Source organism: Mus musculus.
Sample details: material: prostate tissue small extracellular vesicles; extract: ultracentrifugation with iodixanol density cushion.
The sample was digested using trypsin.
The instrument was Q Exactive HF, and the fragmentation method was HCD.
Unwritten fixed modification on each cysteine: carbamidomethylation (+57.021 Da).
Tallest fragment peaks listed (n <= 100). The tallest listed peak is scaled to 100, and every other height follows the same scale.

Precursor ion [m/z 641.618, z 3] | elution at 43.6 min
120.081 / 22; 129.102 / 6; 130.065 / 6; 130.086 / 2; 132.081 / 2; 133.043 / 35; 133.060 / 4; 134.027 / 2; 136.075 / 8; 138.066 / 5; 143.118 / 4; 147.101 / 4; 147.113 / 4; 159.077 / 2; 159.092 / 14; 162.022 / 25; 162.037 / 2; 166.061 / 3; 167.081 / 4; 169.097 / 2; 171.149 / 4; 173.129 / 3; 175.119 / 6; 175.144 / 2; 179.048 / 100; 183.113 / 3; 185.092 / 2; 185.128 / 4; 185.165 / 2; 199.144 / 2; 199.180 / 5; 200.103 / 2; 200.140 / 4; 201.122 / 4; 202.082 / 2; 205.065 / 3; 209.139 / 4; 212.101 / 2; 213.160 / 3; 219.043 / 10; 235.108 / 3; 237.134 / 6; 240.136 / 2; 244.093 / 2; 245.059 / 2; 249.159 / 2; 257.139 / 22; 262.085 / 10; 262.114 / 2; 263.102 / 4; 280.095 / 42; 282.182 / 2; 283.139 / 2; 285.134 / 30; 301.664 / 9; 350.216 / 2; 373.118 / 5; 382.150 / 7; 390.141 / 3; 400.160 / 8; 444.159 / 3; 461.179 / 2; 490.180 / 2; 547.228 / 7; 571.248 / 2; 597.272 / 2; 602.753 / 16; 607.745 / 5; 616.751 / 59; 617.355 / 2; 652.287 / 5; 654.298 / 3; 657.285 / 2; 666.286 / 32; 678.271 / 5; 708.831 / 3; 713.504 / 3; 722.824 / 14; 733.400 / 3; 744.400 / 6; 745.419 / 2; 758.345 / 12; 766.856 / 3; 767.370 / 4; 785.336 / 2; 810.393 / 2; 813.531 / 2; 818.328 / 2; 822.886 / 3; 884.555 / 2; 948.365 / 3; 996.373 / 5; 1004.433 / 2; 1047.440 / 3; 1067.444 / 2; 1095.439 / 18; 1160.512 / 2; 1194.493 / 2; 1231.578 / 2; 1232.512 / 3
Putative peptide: HFDFMGTCVHVLAQTC
How sure: 99%
Modifications: only the fixed ones
Formula: C83H123N23O24S3
Calculated mass: 1921.8273 Da
Bond coverage: 12 of 15
Protein: Mucin-2 (Fcgbpl1, E9PVG8)
Measured neutral mass: 1921.832 Da
Residues the ladder does not order: H1-F2, G6-C8
Assignments: 179.048 = y(1) +C | 280.095 = y(2) +T | 285.134 = b(2) +HF | 400.160 = b(3) +D | 547.228 = b(4) +F | 678.271 = b(5) +M | 996.373 = b(8) +GTC | 1095.439 = b(9) +V | 616.751 = b(10)++ +H | 666.286 = b(11)++ +V | 722.824 = b(12)++ +L | 758.345 = b(13)++ +A | 262.085 = y(2)-H2O | 390.141 = y(3)-H2O | 461.179 = y(4)-H2O | 810.393 = y(7)-H2O | 382.150 = b(3)-H2O | 818.328 = b(7)-H2O | 607.745 = b(10)-H2O++ | 657.285 = b(11)-H2O++ | 257.139 = a(2) | 1067.444 = a(9) | 159.077 = GT internal | 185.128 = LA internal | 185.165 = VL-CO internal | 200.103 = AQ internal | 209.139 = VH-CO internal | 213.160 = VL internal | 235.108 = FD-CO internal | 237.134 = VH internal | 263.102 = FD internal | 350.216 = HVL internal | 120.081 = immonium F | 133.043 = immonium C(cam)